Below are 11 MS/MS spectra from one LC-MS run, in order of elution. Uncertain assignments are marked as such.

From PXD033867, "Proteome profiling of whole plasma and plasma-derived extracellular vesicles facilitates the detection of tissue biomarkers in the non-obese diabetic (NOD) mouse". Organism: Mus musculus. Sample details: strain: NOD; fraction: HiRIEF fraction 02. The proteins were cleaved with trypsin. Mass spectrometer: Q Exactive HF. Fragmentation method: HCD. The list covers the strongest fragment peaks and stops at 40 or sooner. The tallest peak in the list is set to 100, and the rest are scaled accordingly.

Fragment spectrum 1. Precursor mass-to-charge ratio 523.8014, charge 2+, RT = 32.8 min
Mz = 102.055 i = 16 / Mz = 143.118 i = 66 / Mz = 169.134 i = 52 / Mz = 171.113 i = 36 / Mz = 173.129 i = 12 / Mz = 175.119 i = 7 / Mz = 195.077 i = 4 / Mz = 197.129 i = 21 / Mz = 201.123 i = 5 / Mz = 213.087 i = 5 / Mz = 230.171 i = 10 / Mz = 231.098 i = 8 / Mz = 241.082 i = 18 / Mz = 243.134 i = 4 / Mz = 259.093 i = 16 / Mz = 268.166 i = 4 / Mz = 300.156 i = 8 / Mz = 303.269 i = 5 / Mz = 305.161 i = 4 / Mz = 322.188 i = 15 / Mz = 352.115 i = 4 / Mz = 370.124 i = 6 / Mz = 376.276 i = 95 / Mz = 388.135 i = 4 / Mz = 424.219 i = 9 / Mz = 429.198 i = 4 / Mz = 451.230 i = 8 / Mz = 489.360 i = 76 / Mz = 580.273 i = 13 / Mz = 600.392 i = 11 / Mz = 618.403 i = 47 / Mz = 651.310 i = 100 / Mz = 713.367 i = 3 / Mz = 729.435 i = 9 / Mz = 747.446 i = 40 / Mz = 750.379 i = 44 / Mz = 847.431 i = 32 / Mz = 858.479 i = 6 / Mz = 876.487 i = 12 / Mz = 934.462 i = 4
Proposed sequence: GLEEELK[TMT6plex] [confident, 99%]
Calculated mass: 1045.5858 Da
Share of listed intensity explained: 58%
Bond coverage: 5 of 6
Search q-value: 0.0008
Neutral mass: 1045.588 Da
Peaks accounted for:
102.06  immonium E
143.12  a2+
171.11  b2+
230.17  cleaved tag
231.10  EE-CO internal
241.08  EE-H2O internal
243.13  LE internal
259.09  EE internal
300.16  b3+
370.12  EEE-H2O internal
376.28  y1+
388.14  EEE internal
429.20  b4+
489.36  y2+
600.39  y3-H2O+
618.40  y3+
729.44  y4-H2O+
747.45  y4+
858.48  y5-H2O+
876.49  y5+

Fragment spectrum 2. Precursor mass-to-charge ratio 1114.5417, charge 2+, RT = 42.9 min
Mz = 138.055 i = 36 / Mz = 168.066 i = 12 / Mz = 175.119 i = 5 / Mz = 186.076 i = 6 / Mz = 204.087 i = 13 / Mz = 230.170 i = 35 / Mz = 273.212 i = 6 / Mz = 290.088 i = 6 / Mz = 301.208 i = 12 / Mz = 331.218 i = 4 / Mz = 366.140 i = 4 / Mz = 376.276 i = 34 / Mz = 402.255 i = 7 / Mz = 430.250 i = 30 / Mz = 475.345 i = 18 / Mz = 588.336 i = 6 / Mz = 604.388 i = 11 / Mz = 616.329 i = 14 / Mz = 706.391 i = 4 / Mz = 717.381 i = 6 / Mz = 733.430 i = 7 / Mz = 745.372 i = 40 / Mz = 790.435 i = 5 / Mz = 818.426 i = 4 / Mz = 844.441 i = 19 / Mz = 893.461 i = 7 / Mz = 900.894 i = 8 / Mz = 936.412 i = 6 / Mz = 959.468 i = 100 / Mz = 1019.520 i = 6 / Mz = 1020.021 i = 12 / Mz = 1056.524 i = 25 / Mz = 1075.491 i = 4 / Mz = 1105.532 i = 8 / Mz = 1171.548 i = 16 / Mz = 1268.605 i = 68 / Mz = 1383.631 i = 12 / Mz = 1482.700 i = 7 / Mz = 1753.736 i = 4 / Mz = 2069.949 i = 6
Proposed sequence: [TMT6plex]-AEWEVDPDYC[Carbamidomethyl]EEVK[TMT6plex] at M+1 [confident, 99%]
Calculated mass: 2226.0556 Da
Share of listed intensity explained: 77%
Bond coverage: 13 of 13
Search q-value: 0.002
Protein: Extracellular serine/threonine protein kinase FAM20C (Fam20c, Q5MJS3)
Neutral mass: 2227.069 Da (M+1 peak)
Peaks accounted for:
230.17  cleaved tag
273.21  a1+
301.21  b1+
376.28  y1+
402.26  a2+
430.25  b2+
475.35  y2+
588.34  a3+
604.39  y3+
616.33  b3+
717.38  a4+
733.43  y4+
745.37  b4+
844.44  b5+
893.46  y5+
959.47  b6+
1056.52  b7+
1105.53  p-NH3++
1171.55  b8+
1268.61  y8+
1383.63  y9+
1482.70  y10+

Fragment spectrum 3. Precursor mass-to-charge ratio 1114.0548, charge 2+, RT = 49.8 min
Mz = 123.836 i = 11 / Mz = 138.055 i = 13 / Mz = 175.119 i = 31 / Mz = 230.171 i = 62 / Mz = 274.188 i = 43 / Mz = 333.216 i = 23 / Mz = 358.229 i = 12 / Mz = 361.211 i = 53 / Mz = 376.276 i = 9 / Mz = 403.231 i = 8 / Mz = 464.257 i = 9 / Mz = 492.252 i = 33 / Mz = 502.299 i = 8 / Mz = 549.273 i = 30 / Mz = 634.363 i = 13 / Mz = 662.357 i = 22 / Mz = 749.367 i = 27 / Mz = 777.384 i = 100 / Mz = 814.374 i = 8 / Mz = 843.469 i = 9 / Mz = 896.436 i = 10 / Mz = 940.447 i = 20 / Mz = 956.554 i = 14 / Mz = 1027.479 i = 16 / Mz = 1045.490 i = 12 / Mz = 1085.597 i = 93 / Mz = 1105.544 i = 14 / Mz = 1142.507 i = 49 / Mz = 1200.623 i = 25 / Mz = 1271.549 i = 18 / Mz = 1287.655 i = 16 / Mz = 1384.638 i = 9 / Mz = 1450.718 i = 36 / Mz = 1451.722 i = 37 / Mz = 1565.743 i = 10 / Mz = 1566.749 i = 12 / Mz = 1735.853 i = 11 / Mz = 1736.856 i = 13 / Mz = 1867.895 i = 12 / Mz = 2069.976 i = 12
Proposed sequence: [TMT6plex]-MMGLDYSDEINQVVEVR [confident, 99%]
Calculated mass: 2226.0863 Da
Share of listed intensity explained: 87%
Bond coverage: 14 of 16
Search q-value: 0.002
Protein: Pregnancy zone protein (Pzp, Q61838)
Neutral mass: 2226.095 Da
Peaks accounted for:
175.12  y1+
230.17  cleaved tag
274.19  y2+
333.22  a1+
361.21  b1+
403.23  y3+
464.26  a2+
492.25  b2+
502.30  y4+
549.27  b3+
634.36  a4+
662.36  b4+
777.38  b5+
843.47  y7+
940.45  b6+
956.55  y8+
1027.48  b7+
1085.60  y9+
1105.54  p-NH3++
1142.51  b8+
1200.62  y10+
1271.55  b9+
1287.66  y11+
1384.64  b10+
1450.72  y12+
1451.72  y12+ M+1
1565.74  y13+
1566.75  y13+ M+1
1735.85  y15+
1736.86  y15+ M+1

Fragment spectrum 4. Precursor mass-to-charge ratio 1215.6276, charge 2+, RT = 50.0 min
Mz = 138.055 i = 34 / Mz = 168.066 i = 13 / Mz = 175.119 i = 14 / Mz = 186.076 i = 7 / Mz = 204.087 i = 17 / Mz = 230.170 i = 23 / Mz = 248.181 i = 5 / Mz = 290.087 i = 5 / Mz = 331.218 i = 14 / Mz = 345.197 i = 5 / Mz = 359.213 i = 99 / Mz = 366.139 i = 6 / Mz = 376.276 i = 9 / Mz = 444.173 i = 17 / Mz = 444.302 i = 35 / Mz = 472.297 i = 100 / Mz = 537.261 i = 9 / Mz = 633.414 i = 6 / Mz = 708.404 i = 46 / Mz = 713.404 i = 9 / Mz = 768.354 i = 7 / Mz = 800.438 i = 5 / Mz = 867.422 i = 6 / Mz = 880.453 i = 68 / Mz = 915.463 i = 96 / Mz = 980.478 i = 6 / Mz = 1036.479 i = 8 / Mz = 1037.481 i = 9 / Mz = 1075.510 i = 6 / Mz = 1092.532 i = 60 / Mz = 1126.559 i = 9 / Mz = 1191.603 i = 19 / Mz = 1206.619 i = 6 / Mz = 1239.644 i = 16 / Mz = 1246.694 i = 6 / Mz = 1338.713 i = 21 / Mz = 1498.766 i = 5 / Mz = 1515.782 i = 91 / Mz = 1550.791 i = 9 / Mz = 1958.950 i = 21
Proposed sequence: [TMT6plex]-EIPGSSDPNIVPDGDFSSLVR [confident, 99%]
Calculated mass: 2429.2277 Da
Share of listed intensity explained: 83%
Bond coverage: 11 of 20
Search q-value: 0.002
Protein: Complement C4-B (C4b, P01029)
Neutral mass: 2429.241 Da
Peaks accounted for:
175.12  y1+
230.17  cleaved tag
331.22  a1+
359.21  b1+
444.17  PGSSD internal
444.30  a2+
472.30  b2+
708.40  y6+
713.40  b5+
800.44  b6+
880.45  y8+
915.46  b7+
1075.51  y10-NH3+
1092.53  y10+
1126.56  b9+
1191.60  y11+
1206.62  p-H2O++
1239.64  b10+
1338.71  b11+
1498.77  y14-NH3+
1515.78  y14+
1550.79  b13+
1958.95  y19+

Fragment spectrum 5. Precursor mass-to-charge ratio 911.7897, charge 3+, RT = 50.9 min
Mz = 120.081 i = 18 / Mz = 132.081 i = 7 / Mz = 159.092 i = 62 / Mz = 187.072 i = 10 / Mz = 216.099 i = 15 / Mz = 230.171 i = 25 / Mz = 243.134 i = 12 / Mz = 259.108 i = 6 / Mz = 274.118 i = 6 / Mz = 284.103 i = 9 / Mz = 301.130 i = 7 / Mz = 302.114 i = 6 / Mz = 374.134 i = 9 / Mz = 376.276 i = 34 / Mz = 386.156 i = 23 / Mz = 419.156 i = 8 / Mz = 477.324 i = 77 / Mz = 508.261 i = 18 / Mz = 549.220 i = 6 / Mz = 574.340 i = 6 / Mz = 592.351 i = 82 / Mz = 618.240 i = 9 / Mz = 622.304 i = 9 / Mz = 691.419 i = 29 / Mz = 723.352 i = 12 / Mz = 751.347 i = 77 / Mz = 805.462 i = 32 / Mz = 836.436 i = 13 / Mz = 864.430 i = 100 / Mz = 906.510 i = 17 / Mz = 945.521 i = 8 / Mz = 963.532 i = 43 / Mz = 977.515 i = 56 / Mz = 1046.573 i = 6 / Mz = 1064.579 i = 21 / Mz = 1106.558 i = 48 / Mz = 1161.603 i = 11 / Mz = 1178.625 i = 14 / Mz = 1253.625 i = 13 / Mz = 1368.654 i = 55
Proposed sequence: [TMT6plex]-YDNEIIEFDWNTGTNVDTK[TMT6plex] at M+1 [confident, 99%]
Calculated mass: 2731.3383 Da
Share of listed intensity explained: 91%
Bond coverage: 17 of 18
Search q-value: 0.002
Protein: Apolipoprotein B-100 (Apob, E9Q414)
Neutral mass: 2732.347 Da (M+1 peak)
Peaks accounted for:
120.08  immonium F
159.09  immonium W
216.10  NT internal
230.17  cleaved tag
243.13  EI internal
274.12  DW-CO internal
301.13  WN internal
302.11  DW internal
376.28  y1+
477.32  y2+
508.26  b2+
574.34  y3-H2O+
592.35  y3+
622.30  b3+
691.42  y4+
723.35  a4+
751.35  b4+
805.46  y5+
836.44  a5+
864.43  b5+
906.51  y6+
945.52  y7-H2O+
963.53  y7+
977.52  b6+
1046.57  y8-H2O+
1064.58  y8+
1106.56  b7+
1161.60  y9-NH3+
1178.63  y9+
1253.63  b8+
1368.65  b9+

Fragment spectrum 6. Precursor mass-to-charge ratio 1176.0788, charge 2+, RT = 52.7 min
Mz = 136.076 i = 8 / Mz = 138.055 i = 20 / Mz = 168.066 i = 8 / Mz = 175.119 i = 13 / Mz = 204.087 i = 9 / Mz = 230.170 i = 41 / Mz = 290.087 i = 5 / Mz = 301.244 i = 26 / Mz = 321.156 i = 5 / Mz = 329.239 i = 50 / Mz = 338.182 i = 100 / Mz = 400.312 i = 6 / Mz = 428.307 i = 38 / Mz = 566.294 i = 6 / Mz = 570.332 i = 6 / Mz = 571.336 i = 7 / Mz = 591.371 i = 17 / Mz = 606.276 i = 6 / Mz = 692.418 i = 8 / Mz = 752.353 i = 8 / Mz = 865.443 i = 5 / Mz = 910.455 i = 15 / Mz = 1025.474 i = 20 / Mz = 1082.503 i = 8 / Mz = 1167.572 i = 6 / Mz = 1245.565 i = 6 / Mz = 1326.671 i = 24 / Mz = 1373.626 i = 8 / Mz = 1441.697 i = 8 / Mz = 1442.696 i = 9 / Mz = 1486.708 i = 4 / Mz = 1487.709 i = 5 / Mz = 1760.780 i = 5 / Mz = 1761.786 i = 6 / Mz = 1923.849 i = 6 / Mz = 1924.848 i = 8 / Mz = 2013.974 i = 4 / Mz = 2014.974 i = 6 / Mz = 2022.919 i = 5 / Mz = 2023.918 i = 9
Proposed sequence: [TMT6plex]-VVYTCDDGYQLLGEIDYR [confident, 99%]
Calculated mass: 2350.1354 Da
Share of listed intensity explained: 89%
Bond coverage: 14 of 17
Protein: Complement factor H (Cfh, P06909)
Neutral mass: 2350.143 Da
Peaks accounted for:
136.08  immonium Y
175.12  y1+
230.17  cleaved tag
301.24  a1+
321.16  y2-NH3+
329.24  b1+
338.18  y2+
400.31  a2+
428.31  b2+
566.29  y4+
591.37  b3+
692.42  b4+
752.35  y6+
865.44  y7+
910.46  b6+
1025.47  b7+
1082.50  b8+
1167.57  p-NH3++
1245.57  b9+
1326.67  y11+
1373.63  b10+
1441.70  y12+
1442.70  y12+ M+1
1486.71  b11+
1487.71  b11+ M+1
1760.78  y15+
1761.79  y15+ M+1
1923.85  y16+
1924.85  y16+ M+1
2013.97  b16+
2014.97  b16+ M+1
2022.92  y17+
2023.92  y17+ M+1

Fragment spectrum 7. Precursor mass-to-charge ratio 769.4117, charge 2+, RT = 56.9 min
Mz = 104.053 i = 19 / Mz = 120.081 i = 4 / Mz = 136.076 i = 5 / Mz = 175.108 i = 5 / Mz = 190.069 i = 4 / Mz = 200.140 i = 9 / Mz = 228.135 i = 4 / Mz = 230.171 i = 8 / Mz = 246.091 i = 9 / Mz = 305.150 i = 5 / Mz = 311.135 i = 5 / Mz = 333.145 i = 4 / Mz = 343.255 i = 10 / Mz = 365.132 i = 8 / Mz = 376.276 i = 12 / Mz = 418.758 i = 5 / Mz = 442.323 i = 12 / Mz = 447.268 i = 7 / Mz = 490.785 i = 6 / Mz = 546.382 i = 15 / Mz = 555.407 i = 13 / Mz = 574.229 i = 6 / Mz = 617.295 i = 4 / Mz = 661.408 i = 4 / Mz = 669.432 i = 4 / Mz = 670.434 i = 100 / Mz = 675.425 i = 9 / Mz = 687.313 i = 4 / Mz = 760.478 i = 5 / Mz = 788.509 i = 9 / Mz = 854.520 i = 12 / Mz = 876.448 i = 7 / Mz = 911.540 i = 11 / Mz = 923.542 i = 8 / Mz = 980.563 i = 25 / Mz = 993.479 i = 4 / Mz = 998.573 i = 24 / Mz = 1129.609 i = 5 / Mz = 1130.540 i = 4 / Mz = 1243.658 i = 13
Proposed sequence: [TMT6plex]-IVLDPSGSMNIY [confident, 99%]
Calculated mass: 1536.8061 Da
Share of listed intensity explained: 67%
Bond coverage: 9 of 11
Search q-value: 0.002
Neutral mass: 1536.809 Da
Peaks accounted for:
104.05  immonium M
136.08  immonium Y
200.14  NI-CO internal
228.14  NI internal
230.17  cleaved tag
246.09  MN internal
343.26  b1+
442.32  b2+
555.41  b3+
574.23  PSGSMN internal
670.43  b4+
854.52  b6+
911.54  b7+
980.56  b8-H2O+
998.57  b8+
1129.61  b9+
1243.66  b10+

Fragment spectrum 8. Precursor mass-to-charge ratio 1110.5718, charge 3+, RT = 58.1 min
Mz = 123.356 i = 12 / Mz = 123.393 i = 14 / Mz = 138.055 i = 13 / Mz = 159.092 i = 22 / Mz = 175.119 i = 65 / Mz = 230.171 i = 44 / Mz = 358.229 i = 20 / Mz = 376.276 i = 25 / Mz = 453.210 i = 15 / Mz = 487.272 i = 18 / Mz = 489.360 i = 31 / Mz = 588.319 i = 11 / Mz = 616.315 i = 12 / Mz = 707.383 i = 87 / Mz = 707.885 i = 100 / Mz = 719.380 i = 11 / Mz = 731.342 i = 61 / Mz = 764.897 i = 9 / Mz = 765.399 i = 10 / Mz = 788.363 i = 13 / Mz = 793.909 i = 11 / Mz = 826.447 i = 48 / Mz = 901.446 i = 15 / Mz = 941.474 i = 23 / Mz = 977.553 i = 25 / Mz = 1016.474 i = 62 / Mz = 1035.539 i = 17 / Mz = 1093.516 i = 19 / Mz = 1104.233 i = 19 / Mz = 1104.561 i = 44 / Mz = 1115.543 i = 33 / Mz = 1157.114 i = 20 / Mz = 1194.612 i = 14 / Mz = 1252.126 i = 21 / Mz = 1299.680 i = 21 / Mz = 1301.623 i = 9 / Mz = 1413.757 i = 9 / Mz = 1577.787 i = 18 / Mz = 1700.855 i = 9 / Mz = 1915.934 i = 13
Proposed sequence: [TMT6plex]-QEEDGIDVWTLLNGN[Deamidated]K[TMT6plex]DDFLIYDR at M+2 [probable, 85%]
Calculated mass: 3326.6712 Da
Share of listed intensity explained: 72%
Bond coverage: 15 of 23
Protein: Selenoprotein P (Selenop, P70274)
Neutral mass: 3328.694 Da (M+2 peak)
Peaks accounted for:
159.09  immonium W
175.12  y1+
230.17  cleaved tag
358.23  b1+
453.21  y3+
487.27  b2+
588.32  a3+
616.32  b3+
707.38  y9++
707.89  y9++ M+1
731.34  b4+
764.90  y10++
765.40  y10++ M+1
788.36  b5+
826.45  y6+
901.45  b6+
941.47  y7+
1016.47  b7+
1104.23  p-NH3+++
1104.56  p-NH3+++ M+1
1115.54  b8+
1301.62  b9+
1413.76  y9+

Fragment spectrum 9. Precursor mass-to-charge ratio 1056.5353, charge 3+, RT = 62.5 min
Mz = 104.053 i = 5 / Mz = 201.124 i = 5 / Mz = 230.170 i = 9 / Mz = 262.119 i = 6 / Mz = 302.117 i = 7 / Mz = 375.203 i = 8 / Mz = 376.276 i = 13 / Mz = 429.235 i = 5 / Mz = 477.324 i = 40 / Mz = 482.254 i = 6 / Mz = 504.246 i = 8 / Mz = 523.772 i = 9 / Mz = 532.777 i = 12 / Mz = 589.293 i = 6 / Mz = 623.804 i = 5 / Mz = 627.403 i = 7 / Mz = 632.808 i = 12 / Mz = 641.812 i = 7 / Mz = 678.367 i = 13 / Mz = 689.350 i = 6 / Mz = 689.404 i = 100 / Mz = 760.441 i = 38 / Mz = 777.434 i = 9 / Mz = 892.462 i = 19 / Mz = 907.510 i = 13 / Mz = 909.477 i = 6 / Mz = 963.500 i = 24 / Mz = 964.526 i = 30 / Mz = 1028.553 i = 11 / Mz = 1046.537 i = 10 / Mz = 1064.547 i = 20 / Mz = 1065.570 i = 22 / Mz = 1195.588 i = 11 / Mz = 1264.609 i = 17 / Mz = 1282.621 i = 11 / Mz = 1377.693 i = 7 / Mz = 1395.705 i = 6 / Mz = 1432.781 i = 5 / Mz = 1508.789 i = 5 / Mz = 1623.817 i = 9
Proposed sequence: [TMT6plex]-YLGDVDATMSILDISM[Oxidation]MTGFAPDTK[TMT6plex] at M+1 [possible, 50%]; or [TMT6plex]-YLGDVDATMSILDISMM[Oxidation]TGFAPDTK[TMT6plex] at M+1 [possible, 50%]
These differ only in where the modification sits.
Protein: Complement C3 (C3, P01027)
Neutral mass: 3166.584 Da (M+1 peak)
Peaks accounted for for the first candidate:
104.05  immonium M
201.12  SI internal
230.17  cleaved tag
376.28  y1+
429.24  SILD internal
477.32  y2+
678.37  b4+
689.40  y4+
760.44  y5+
777.43  b5+
892.46  b6+
907.51  y6+
963.50  b7+
964.53  y7+
1046.54  b8-H2O+
1064.55  b8+
1065.57  y8+
1195.59  b9+
1264.61  b10-H2O+
1282.62  b10+
1377.69  b11-H2O+
1395.71  b11+
1508.79  b12+
1623.82  b13+

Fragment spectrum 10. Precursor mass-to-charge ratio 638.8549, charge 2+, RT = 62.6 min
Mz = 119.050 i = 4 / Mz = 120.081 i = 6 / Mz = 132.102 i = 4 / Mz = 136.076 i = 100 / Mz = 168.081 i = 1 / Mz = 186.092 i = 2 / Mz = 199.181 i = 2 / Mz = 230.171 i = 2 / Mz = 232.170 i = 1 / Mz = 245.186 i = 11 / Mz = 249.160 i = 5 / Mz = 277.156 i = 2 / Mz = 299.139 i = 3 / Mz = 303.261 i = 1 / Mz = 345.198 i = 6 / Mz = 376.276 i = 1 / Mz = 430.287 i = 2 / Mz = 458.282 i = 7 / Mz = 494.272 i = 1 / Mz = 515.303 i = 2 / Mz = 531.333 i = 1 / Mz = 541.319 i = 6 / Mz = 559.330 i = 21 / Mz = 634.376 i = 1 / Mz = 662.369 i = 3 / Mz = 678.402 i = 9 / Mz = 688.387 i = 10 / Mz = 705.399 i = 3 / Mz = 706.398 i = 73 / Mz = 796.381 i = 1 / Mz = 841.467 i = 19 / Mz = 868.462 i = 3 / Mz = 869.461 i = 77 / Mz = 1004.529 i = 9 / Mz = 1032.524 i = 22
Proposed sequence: [TMT6plex]-DLTFYYLI [confident, 99%]
Calculated mass: 1275.6954 Da
Share of listed intensity explained: 93%
Bond coverage: 7 of 7
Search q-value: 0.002
Protein: Pregnancy zone protein (Pzp, Q61838)
Neutral mass: 1275.695 Da
Peaks accounted for:
120.08  immonium F
132.10  y1+
136.08  immonium Y
230.17  cleaved tag
245.19  y2+
249.16  YL-CO internal
277.16  YL internal
345.20  b1+
430.29  a2+
458.28  b2+
531.33  a3+
541.32  b3-H2O+
559.33  b3+
678.40  a4+
688.39  b4-H2O+
706.40  b4+
841.47  a5+
869.46  b5+
1004.53  a6+
1032.52  b6+

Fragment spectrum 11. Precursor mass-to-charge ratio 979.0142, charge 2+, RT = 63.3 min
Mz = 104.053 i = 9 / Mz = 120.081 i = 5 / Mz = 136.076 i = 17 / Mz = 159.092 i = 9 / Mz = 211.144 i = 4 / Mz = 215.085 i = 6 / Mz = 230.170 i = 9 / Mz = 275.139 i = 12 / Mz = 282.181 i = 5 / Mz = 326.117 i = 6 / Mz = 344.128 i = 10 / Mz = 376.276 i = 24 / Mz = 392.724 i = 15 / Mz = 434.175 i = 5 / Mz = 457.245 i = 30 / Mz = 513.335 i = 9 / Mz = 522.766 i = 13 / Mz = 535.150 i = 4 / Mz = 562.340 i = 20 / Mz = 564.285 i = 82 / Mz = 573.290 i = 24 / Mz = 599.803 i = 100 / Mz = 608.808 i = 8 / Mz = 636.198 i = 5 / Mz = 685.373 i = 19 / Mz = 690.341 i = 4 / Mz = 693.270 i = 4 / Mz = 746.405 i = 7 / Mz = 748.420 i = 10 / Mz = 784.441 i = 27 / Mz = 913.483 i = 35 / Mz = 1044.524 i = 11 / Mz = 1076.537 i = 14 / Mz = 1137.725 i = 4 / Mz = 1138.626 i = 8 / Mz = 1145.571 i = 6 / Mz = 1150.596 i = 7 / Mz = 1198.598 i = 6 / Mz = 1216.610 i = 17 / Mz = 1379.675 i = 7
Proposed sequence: [TMT6plex]-APSAEVEMTAYVLLAY [probable, 90%]
Calculated mass: 1956.0117 Da
Share of listed intensity explained: 27%
Bond coverage: 7 of 15
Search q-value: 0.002
Neutral mass: 1956.014 Da
Peaks accounted for:
104.05  immonium M
136.08  immonium Y
230.17  cleaved tag
685.37  b5+
784.44  b6+
913.48  b7+
1044.52  b8+
1145.57  b9+
1198.60  b10-H2O+
1216.61  b10+
1379.68  b11+